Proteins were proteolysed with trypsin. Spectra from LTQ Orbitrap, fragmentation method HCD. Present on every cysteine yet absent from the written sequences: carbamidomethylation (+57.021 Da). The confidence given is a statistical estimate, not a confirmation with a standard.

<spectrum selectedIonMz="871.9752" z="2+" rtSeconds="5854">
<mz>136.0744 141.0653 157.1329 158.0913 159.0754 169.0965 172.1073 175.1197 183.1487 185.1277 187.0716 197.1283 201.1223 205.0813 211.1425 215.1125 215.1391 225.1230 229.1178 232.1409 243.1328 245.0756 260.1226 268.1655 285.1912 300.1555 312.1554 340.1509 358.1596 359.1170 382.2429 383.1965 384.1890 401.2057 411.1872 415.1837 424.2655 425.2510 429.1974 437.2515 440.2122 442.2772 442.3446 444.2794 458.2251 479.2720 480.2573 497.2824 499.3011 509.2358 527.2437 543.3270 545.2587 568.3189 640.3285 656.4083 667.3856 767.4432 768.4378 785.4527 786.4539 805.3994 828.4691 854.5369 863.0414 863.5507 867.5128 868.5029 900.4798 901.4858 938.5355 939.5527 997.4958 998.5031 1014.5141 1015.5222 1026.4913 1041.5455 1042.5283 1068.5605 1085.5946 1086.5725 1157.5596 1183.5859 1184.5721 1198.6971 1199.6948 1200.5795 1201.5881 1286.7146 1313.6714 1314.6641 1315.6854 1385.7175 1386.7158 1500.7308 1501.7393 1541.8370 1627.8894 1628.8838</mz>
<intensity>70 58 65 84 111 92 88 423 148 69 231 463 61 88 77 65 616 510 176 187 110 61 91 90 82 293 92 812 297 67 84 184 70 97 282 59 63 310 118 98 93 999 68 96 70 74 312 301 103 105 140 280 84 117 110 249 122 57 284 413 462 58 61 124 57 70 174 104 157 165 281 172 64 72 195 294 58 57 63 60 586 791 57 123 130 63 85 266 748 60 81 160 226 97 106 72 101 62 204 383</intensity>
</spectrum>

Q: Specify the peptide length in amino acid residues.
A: Number of residues: 18.

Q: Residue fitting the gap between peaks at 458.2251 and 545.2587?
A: Taking the difference yields 87.0336, in agreement with serine (S), residue mass 87.0320.

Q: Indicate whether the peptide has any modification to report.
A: Yes, specifically dimethylation on the N-terminus.

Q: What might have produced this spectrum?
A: [Dimethyl]-SSGPTSLFAVTVAPPGAR (confidence 90%)

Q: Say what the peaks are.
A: 158.0913 [y1-NH3]; 175.1197 [y1]; 260.1226 [b3]; 268.1655 [internal VAP]; 383.1965 [y4-NH3]; 425.2510 [y9-H2O 2+]; 440.2122 [b5-H2O]; 458.2251 [b5]; 480.2573 [y5-NH3]; 497.2824 [y5]; 527.2437 [b6-H2O]; 545.2587 [b6]; 568.3189 [y6]; 640.3285 [b7-H2O]; 667.3856 [y7]; 768.4378 [y8]; 805.3994 [b8]; 867.5128 [y9]; 938.5355 [y10]; 1085.5946 [y11]; 1198.6971 [y12]; 1199.6948 [y12 M+1]; 1627.8894 [y17]; 1628.8838 [y17 M+1]

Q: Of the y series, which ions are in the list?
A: y1, y5, y6, y7, y8, y9, y10, y11, y12 and y17.